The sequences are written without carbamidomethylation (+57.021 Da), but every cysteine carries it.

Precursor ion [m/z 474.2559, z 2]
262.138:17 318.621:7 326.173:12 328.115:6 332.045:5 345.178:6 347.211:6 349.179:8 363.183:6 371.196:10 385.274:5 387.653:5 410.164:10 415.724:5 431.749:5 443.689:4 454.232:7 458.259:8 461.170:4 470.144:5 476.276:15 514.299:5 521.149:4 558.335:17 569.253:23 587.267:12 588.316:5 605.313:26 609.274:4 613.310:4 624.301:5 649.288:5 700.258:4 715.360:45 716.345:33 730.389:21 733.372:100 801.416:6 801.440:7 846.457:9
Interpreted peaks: 262.138 = y2, 363.183 = y3, 476.276 = y4, 605.313 = y5, 733.372 = y6, 846.457 = y7, 345.178 = y3-H2O, 458.259 = y4-H2O, 715.360 = y6-H2O, 716.345 = y6-NH3, 326.173 = b3-NH3, 454.232 = b4-H2O
Possible sequences:
1) TIQELTDK 99%
Formula: C40H70N10O16
Theoretical neutral mass: 946.4971 Da
Matched intensity: 58%
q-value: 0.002
Protein match: Nonspecific lipid-transfer protein (CCNA_02337, A0A0H3CBU0)
Location: 3-10
Organism: Caulobacter vibrioides
Specificity: one end was not made by the enzyme

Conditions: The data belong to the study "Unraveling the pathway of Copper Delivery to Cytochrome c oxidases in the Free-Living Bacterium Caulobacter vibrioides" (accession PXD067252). Sample organism: Caulobacter vibrioides NA1000. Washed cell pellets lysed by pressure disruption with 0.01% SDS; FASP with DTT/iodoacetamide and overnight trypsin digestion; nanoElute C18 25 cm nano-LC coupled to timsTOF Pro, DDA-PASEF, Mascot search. Proteins were digested with trypsin. Spectra from timsTOF Pro.